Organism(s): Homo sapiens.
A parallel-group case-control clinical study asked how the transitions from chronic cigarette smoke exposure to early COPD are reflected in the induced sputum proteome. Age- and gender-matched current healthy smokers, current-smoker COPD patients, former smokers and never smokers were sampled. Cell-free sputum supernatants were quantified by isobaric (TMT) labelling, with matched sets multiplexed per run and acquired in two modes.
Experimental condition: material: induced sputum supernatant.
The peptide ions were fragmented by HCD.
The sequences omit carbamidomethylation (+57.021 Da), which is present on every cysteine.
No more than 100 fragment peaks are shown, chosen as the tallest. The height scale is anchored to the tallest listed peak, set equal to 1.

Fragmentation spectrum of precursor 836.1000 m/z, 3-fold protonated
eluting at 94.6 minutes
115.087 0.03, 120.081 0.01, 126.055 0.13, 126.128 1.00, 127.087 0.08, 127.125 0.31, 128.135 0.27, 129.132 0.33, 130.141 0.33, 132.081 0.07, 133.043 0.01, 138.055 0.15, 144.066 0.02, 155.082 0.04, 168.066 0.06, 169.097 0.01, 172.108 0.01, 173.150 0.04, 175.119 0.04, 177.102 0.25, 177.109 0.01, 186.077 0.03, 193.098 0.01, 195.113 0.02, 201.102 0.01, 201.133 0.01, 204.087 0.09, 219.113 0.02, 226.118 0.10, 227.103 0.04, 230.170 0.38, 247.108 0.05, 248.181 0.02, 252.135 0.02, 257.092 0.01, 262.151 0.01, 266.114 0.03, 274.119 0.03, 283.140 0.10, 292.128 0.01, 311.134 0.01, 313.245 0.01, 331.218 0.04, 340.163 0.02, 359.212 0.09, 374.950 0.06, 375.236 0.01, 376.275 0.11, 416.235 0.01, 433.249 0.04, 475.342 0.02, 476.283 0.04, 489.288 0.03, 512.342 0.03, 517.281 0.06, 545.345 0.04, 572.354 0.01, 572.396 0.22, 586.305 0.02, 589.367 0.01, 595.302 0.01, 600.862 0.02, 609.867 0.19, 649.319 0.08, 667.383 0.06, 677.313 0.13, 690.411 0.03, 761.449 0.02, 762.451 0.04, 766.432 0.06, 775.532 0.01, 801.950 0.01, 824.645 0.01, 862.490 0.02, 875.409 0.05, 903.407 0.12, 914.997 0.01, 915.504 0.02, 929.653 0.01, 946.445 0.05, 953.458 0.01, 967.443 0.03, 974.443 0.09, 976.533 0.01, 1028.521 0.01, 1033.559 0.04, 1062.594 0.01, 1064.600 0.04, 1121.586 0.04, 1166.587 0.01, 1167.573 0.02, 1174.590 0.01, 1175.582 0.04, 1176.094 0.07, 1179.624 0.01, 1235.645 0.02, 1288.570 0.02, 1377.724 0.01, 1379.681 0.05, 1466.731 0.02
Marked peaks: {"y(1)+ +R": 175.119, "y(2)+ +S": 262.151, "y(3)+ +I": 375.236, "y(4)+ +T": 476.283, "y(5)+ +L": 589.367, "y(6)+ +T": 690.411, "y(7)+ +A": 761.449, "y(8)+ +T": 862.490, "y(9)+ +N": 976.533, "y(10)+ +G": 1033.559, "y(10)++": 517.281, "b(11)-H2O+": 1166.587, "b(11)-NH3+": 1167.573, "immonium F": 120.081, "y(7)+ 13C": 762.451}
Interpretation: RPSGIPERFSGSNSGNTATLTISR selected as M+1
Confidence: 65%
Other contenders: RPSGIPERFSGSN[Deamidated]SGNTATLTISR, 20%
Either deamidation, or the instrument picked a heavier isotope.
Neutral mass: 2505.278 Da (M+1 peak)